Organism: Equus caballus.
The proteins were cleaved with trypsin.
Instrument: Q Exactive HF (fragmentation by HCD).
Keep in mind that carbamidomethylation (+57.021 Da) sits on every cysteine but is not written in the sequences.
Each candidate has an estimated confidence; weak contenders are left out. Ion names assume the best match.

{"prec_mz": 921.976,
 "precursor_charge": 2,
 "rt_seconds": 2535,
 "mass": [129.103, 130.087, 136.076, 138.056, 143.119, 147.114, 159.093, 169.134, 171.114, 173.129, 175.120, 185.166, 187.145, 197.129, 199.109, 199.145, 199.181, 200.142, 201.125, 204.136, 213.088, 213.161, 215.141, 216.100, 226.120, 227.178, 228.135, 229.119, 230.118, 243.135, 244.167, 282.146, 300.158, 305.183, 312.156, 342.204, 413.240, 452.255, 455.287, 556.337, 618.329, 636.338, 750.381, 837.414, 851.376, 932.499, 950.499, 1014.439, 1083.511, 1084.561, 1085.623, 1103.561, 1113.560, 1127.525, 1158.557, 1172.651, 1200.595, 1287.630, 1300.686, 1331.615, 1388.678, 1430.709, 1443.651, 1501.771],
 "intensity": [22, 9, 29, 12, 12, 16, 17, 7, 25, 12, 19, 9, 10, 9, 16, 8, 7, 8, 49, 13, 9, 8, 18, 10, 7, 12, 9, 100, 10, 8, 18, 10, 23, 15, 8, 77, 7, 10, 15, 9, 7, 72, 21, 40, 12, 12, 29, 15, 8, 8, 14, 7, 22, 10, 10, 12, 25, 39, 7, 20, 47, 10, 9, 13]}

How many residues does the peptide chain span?
17 residues.

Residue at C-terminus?
Lysine, symbol K.

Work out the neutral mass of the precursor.
Applying (m/z − 1.00728) × 2 yields 1841.937 Da.

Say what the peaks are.
129.10 -> y1-H2O | 130.09 -> y1-NH3 | 136.08 -> imm(Y) | 147.11 -> y1 | 187.15 -> LT-CO internal | 197.13 -> LT-H2O internal | 199.18 -> LL-CO internal | 201.13 -> a2 | 204.14 -> y2 | 215.14 -> LT internal | 227.18 -> LL internal | 229.12 -> b2 | 305.18 -> y3 | 342.20 -> b3 | 452.26 -> y4 | 455.29 -> b4 | 556.34 -> b5 | 618.33 -> y6-H2O | 636.34 -> y6 | 750.38 -> y7 | 837.41 -> y8 | 950.50 -> y9 | 1113.56 -> y10 | 1200.60 -> y11 | 1287.63 -> y12 | 1388.68 -> y13 | 1501.77 -> y14

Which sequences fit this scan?
* DLLLTSSYLSNPSFTGK 90%

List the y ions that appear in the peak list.
y1, y2, y3, y4, y6, y7, y8, y9, y10, y11, y12, y13 and y14.

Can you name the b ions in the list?
b2, b3, b4 and b5.

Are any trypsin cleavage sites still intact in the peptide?
It has none.

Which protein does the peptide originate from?
Solute carrier family 3 member 2 (SLC3A2, A0A3Q2HBF9), residues 362 to 378.